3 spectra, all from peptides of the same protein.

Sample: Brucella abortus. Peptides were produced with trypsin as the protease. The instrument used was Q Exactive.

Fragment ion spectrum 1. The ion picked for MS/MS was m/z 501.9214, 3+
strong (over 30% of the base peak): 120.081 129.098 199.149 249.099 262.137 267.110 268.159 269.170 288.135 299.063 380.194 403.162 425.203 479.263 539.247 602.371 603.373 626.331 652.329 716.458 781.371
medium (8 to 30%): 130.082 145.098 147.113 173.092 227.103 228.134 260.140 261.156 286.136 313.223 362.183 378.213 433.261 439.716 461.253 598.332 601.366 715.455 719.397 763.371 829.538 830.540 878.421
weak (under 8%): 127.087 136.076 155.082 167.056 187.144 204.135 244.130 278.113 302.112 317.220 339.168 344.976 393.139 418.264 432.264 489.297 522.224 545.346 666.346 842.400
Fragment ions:
147.113 y1 +K
262.137 y2 +D
425.203 y3 +Y
539.247 y4 +N
652.329 y5 +I
781.371 y6 +E
878.421 y7 +P
439.716 y7 2+
267.110 b2 +EH
380.194 b3 +I
479.263 b4 +V
626.331 b5 +F
244.130 y2-H2O
522.224 y4-NH3
763.371 y6-H2O
249.099 b2-H2O
362.183 b3-H2O
461.253 b4-H2O
598.332 a5
227.103 PE internal
228.134 IN internal
278.113 NY internal
393.139 NYD internal
120.081 F immonium
136.076 Y immonium
Call: EHIVFPEINYDK (99%)

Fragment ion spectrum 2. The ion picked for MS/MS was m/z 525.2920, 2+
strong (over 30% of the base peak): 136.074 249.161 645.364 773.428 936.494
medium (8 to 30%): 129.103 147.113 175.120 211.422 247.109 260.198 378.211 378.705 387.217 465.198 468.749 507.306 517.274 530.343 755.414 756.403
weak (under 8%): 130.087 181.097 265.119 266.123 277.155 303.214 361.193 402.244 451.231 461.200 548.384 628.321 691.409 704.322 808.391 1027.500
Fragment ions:
147.113 y1 +K
303.214 y2 +R
530.343 y4 +NI
645.364 y5 +D
773.428 y6 +Q
387.217 y6 2+
936.494 y7 +Y
468.749 y7 2+
277.155 b2 +LY
129.103 y1-H2O
130.087 y1-NH3
755.414 y6-H2O
756.403 y6-NH3
378.211 y6-H2O 2+
378.705 y6-NH3 2+
249.161 a2
136.074 Y immonium
Call: LYQDNIRK (99%)

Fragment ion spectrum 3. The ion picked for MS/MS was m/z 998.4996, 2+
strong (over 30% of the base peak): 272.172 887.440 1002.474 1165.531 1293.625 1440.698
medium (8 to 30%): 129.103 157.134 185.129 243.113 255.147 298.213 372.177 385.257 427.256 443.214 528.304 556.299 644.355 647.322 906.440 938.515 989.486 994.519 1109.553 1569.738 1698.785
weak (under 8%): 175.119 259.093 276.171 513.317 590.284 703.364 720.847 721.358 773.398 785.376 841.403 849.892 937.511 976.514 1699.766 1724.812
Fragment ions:
175.119 y1 +R
272.172 y2 +P
385.257 y3 +I
513.317 y4 +Q
644.355 y5 +M
773.398 y6 +E
887.440 y7 +N
1002.474 y8 +D
1165.531 y9 +Y
1293.625 y10 +K
647.322 y10 2+
1440.698 y11 +F
720.847 y11 2+
1569.738 y12 +E
785.376 y12 2+
1698.785 y13 +E
849.892 y13 2+
906.440 y14 2+ +L
185.129 b2 +AL
298.213 b3 +L
427.256 b4 +E
556.299 b5 +E
703.364 b6 +F
994.519 b8 +KY
1109.553 b9 +D
1724.812 b14
255.147 y2-NH3
976.514 b8-H2O
157.134 a2
528.304 a5
989.486 parent-H2O 2+
259.093 EE internal
276.171 FK internal
372.177 LEE internal
Call: ALLEEFKYDNEMQIPR (99%)

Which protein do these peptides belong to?
Large ribosomal subunit protein uL5 (rplE, Q57CS0).

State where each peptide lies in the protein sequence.
LYQDNIRK (13-20), ALLEEFKYDNEMQIPR (21-36), EHIVFPEINYDK (140-151).

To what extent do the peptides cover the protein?
In residues: 36 of 185, or 19%.